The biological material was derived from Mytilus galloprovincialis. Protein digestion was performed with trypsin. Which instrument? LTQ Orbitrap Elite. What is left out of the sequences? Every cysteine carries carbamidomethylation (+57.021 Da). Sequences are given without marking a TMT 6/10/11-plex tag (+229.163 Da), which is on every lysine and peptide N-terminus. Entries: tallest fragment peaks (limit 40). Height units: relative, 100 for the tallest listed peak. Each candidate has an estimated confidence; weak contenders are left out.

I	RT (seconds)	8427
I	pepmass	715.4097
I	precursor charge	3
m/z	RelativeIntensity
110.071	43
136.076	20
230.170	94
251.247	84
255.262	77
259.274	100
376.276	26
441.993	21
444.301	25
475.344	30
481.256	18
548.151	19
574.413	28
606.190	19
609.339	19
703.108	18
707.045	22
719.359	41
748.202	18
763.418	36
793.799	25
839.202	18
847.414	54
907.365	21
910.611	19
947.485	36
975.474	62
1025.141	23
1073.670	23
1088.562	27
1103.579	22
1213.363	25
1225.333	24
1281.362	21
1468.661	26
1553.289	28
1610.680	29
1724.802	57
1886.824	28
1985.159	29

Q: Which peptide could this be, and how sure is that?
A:
* ITCDQQLANSPLVVK (99%)

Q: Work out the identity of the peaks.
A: y_1 = 376.276 | y_2 = 475.344 | y_3 = 574.413 | b_2 = 444.301 | b_4 = 719.359 | b_5 = 847.414 | b_6 = 975.474 | b_7 = 1088.562 | a_6 = 947.485 | tag ion = 230.170

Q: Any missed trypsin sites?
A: None present.

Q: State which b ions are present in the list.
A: b2, b4, b5, b6 and b7.

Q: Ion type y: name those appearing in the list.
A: y1, y2 and y3.